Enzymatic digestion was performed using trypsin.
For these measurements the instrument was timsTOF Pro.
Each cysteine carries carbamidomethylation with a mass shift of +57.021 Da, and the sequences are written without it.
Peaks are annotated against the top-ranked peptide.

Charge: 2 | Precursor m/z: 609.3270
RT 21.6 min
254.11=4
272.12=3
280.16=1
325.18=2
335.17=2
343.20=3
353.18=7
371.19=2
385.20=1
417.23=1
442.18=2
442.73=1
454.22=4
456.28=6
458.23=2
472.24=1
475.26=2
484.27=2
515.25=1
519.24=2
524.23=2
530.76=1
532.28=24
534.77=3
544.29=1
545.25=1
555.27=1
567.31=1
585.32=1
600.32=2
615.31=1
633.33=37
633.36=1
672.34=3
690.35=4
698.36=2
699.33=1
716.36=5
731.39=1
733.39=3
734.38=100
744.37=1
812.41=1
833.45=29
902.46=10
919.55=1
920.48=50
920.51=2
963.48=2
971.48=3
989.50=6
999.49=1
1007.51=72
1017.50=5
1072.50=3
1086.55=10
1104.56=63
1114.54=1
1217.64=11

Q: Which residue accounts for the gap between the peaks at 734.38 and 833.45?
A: The step is 99.07; valine (V) has residue mass 99.07 and matches it.

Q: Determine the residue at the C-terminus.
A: R = arginine.

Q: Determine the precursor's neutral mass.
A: (m/z − 1.00728) × 2 = 1216.639 Da.

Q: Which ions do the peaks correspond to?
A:
y4	475.26
y5	532.28
y6	633.33
y7	734.38
y8	833.45
y8^2	417.23
y9	920.48
y10	1007.51
y11	1104.56
b4	385.20
b5	484.27
b6	585.32
y5-NH3	515.25
y6-H2O	615.31
y7-H2O	716.36
y9-H2O	902.46
y10-H2O	989.50
y11-H2O	1086.55
b3-H2O	280.16
b6-H2O	567.31
b9-H2O	812.41
a5	456.28
precursor-H2O^2	600.32
precursor	1217.64
int PSS-H2O	254.11
int PSS	272.12
int PSSV	371.19
int PSSVT	472.24

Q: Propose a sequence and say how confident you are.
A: IPSSVTTGSNVR
Reliability: 99%

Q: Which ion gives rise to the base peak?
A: m/z 734.38 is identified as y7, representing the last 7 residues (TTGSNVR), charge 1+.

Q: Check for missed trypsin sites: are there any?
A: It has none.

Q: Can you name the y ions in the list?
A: y4, y5, y6, y7, y8, y9, y10 and y11.